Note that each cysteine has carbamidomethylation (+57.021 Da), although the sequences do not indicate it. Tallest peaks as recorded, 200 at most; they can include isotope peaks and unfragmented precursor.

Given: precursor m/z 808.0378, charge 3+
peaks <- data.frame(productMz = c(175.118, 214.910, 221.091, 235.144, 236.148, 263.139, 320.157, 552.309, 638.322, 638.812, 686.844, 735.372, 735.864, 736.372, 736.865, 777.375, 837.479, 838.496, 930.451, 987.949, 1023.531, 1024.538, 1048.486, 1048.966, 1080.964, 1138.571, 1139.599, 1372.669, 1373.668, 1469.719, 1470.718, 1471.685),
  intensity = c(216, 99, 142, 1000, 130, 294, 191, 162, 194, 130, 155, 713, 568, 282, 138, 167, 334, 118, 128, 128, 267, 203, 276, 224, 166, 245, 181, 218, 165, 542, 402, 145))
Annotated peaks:
- 175.118: y1+ +R
- 552.309: y4+ +TYI
- 837.479: y7+ +ALT
- 1023.531: y9+ +AD
- 1138.571: y10+ +D
- 638.322: y11++ +H
- 1372.669: y12+ +P
- 686.844: y12++
- 1469.719: y13+ +P
- 735.372: y13++
- 263.139: b2+ +VY
- 320.157: b3+ +G
- 235.144: a2+
- 221.091: int. YG
- 236.148: a2+ 13C
- 1024.538: y9+ 13C
- 1373.668: y12+ 13C
- 1470.718: y13+ 13C
Match: VYGEDGGQM(ox)PPHDADALTTYIR - 90%
PTMs: oxidation on M9
Elemental formula: C104H156N28O37S
Theoretical neutral mass: 2421.0907 Da
Matched intensity: 67%
Bond coverage: 10 of 21
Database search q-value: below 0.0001
Source protein: Phosphoglucomutase (pgm, A0A0H2ZN08)
Protein positions: 155-176
Organism: Streptococcus pneumoniae
Residues the ladder does not order: V1-Y2, E4-M9, A14-D15, A16-T18, T19-I21

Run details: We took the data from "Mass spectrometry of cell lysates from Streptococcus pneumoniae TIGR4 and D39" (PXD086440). Organisms in this study: Streptococcus pneumoniae TIGR4 and Streptococcus pneumoniae D39. The protein sample was treated with trypsin for digestion. The instrument in this experiment was Q Exactive HF.